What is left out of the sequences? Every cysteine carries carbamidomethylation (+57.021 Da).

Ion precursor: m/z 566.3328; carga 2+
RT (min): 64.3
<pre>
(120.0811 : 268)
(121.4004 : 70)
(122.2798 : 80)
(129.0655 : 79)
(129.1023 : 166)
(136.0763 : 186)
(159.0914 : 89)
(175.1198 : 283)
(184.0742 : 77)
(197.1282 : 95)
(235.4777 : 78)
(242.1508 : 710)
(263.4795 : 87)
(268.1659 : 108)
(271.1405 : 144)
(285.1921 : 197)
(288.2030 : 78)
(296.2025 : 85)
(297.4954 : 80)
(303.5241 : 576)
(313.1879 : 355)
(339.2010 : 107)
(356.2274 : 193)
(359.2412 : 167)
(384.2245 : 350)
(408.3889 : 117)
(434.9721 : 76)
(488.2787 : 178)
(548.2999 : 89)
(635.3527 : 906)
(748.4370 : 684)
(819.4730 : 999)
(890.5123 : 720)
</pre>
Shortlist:
1. AGLAAIFEALR [very high]
PTMs: none | Monoisotopic mass: 1130.6448 Da | Backbone bonds with an ion: 9 of 10 | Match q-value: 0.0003 | Source protein: M20/M25/M40 family metallo-hydrolase (KB449_10465, A0ABT6TEX2) | Location: 113-123 | Observed mass: 1130.651 Da | Stretches of unproven order: A1-G2
Peak labels: y1 175.1198 | y2 288.2030 | y3 359.2412 | y4 488.2787 | y5 635.3527 | y6 748.4370 | y7 819.4730 | y8 890.5123 | b2 129.0655 | b3 242.1508 | b4 313.1879 | b5 384.2245 | a4 285.1921 | a5 356.2274 | Imm-F 120.0811

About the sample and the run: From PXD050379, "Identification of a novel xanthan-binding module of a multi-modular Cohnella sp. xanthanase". The material is from Cohnella sp. A xanthan-degrading Cohnella sp. isolate from spoiled food thickener was grown on LB, glucose mineral medium or xanthan mineral medium. Culture supernatant secretomes (three biological replicates per medium) were compared by label-free proteomics to find xanthan-induced enzymes, leading to the xanthanase CspXan9 and its novel CBM66 xanthan-binding module. Sample details: strain: 56 VKM B-36720; genome: JAZDQE000000000; material: culture supernatant (secretome); extract: in-gel tryptic digest. Proteins were digested with trypsin. Fragmentation by HCD; spectra measured on Q Exactive HF.